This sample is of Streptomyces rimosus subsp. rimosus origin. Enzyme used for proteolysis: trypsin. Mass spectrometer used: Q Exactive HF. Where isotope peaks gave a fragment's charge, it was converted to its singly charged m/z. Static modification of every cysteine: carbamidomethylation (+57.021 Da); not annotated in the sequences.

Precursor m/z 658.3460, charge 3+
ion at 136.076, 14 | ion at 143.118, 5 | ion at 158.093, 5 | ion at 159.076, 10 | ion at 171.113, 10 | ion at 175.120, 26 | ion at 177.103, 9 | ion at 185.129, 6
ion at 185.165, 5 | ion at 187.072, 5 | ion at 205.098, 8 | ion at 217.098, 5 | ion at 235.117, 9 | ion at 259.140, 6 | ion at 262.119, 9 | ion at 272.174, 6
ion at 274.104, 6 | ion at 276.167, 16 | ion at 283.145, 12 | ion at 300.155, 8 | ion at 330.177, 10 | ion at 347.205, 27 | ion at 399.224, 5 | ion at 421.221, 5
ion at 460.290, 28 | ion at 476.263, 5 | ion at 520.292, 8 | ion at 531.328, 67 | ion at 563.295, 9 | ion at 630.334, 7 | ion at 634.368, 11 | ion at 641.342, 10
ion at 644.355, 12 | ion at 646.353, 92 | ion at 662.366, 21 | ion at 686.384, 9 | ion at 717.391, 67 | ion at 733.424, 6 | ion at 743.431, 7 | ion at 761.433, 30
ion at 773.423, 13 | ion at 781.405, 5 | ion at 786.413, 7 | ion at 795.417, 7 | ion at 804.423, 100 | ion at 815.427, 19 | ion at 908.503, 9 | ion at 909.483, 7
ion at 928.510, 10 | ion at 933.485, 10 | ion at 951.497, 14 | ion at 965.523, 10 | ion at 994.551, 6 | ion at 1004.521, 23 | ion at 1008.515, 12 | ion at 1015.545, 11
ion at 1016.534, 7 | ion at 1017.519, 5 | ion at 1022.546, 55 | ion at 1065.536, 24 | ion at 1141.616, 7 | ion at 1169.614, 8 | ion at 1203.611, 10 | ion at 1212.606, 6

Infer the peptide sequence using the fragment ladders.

With m/z 658.3460 and charge 3+, the precursor has a neutral mass of 1972.016 Da.

y ions, from the C-terminus, starting at water plus a proton (19.018):
y1 175.120: +156.102 = R
y2 276.167: +101.047 = T
y3 347.205: +71.038 = A
y4 460.290: +113.085 = L/I
y5 531.328: +71.038 = A
y6 646.353: +115.025 = D
y7 717.391: +71.038 = A
y8 804.423: +87.032 = S
y9 951.497: +147.074 = F
y10 1008.515: +57.018 = G
y11 1065.536: +57.021 = G
y12 1212.606: +147.070 = F
Step from the final y ion to the whole peptide (MH+): 760.42 = a gap (residues unknown)

The b-ion series, read from the N-terminus, with a start of 1.007 (one proton):
b2 171.113: +170.106 = a gap consistent with A + V, or G + L/I
b ion 476.263: +305.150 = a gap (residues unknown)
b ion 563.295: +87.032 = S
b ion 662.366: +99.071 = V
b ion 761.433: +99.067 = V
b ion 908.503: +147.070 = F
b ion 965.523: +57.020 = G
b ion 1022.546: +57.023 = G
b ion 1169.614: +147.068 = F

Reading, N- to C-terminus: {170.106}{305.150}SVVFGGFSADALATR (unresolved stretches are given as masses). Mass does not tell L from I, so L stands for either.

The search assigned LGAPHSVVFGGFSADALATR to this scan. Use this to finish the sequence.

170.106: LG, 170.106 by calculation
305.150: APH, 305.149 by calculation
The whole peptide comes to 1972.017 Da, against 1972.016 measured.

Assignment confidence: almost certain
Peak identities: {"y8": 804.423, "y6": 646.353, "y5": 531.328, "y7": 717.391, "b11": 1022.546, "b8": 761.433, "y4": 460.290, "y3": 347.205, "y1": 175.120, "y11": 1065.536, "b7": 662.366, "y2": 276.167, "y9": 951.497, "y10": 1008.515, "b7-H2O": 644.355, "a7": 634.368, "b2": 171.113, "y9-H2O": 933.485, "internal SA": 159.076, "y3-NH3": 330.177, "b10": 965.523, "b6": 563.295, "internal FGG": 262.119, "b9": 908.503, "internal FG-CO": 177.103, "internal PH": 235.117, "internal PHSVV": 520.292, "internal FG": 205.098, "b12": 1169.614, "internal DAL": 300.155, "y8-H2O": 786.413, "a12": 1141.616, "internal AL": 185.129, "y12": 1212.606, "internal SAD": 274.104, "a11": 994.551, "y2-NH3": 259.140, "internal PHSV": 421.221, "internal AD": 187.072, "y1-NH3": 158.093, "a2": 143.118, "b5": 476.263}